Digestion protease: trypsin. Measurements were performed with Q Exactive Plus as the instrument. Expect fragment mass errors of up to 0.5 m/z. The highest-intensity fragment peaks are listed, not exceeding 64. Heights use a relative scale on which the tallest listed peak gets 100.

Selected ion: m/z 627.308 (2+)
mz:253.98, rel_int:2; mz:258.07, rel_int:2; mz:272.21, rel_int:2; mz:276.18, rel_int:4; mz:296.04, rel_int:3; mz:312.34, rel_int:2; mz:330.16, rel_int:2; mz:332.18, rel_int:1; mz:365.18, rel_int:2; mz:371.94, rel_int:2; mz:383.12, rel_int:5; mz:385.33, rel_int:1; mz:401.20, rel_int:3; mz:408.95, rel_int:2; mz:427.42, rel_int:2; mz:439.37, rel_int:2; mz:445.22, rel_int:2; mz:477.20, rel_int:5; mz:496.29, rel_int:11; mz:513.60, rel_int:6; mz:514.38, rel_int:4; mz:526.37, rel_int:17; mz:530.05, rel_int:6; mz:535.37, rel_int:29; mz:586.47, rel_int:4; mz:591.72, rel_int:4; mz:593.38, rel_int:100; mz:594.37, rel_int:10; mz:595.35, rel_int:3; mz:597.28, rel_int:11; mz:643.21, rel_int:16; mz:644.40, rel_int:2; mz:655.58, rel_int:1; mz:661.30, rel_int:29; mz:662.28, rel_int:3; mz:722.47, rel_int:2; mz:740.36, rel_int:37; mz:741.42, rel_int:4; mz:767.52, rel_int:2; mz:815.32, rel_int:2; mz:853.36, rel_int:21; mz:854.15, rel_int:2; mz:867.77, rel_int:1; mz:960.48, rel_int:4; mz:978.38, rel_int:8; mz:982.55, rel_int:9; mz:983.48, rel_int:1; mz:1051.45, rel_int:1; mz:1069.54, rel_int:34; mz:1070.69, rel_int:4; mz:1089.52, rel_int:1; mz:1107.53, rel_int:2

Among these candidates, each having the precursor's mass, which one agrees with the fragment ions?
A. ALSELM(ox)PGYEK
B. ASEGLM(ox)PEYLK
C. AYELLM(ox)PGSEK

A.

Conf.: confident, 99%
Fragment assignments: 258.07 y2-H2O, 276.18 y2, 383.12 b4-H2O, 401.20 b4, 439.37 y3, 496.29 y4, 526.37 y9-H2O++, 535.37 y9++, 593.38 y5, 594.37 y5 iso1, 643.21 b6-H2O, 644.40 b6-H2O iso1, 661.30 b6, 662.28 b6 iso1, 722.47 y6-H2O, 740.36 y6, 741.42 y6 iso1, 815.32 b8, 853.36 y7, 960.48 b9-H2O, 978.38 b9, 982.55 y8, 983.48 y8 iso1, 1069.54 y9, 1070.69 y9 iso1, 1107.53 b10